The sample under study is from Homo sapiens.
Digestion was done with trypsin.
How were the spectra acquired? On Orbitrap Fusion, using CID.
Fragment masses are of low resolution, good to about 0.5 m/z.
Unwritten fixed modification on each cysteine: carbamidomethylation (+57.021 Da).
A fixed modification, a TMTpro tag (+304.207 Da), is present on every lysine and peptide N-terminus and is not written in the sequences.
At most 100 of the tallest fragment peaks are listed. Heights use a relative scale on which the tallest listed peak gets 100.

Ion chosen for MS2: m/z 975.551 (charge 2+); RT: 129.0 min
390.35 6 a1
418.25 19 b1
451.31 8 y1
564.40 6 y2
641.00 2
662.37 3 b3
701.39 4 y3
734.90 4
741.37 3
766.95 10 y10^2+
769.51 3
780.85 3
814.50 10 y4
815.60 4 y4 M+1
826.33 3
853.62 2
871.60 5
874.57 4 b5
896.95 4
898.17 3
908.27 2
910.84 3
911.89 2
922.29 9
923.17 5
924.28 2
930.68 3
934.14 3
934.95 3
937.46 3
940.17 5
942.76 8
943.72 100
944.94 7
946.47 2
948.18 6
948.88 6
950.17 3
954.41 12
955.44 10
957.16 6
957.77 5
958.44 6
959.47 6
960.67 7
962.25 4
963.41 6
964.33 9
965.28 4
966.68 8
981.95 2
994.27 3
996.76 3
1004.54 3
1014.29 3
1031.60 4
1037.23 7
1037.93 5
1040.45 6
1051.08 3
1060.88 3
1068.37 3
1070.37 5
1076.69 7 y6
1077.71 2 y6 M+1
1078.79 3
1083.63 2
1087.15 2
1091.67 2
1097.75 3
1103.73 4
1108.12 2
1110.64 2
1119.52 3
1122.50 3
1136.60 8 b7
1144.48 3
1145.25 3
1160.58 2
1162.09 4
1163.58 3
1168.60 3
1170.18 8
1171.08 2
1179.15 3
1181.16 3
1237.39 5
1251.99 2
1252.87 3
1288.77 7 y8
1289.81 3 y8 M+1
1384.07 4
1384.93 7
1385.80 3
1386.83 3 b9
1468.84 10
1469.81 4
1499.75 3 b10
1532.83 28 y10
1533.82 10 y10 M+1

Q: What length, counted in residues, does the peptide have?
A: 11 residues in total.

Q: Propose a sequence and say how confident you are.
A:
#1 IPM[Oxidation]PDFDLHLK, firm

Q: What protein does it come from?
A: Neuroblast differentiation-associated protein AHNAK (AHNAK, Q09666), residues 2963 to 2973.

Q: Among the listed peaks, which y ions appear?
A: y1, y2, y3, y4, y6, y8 and y10.

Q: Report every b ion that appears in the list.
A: b1, b3, b5, b7, b9 and b10.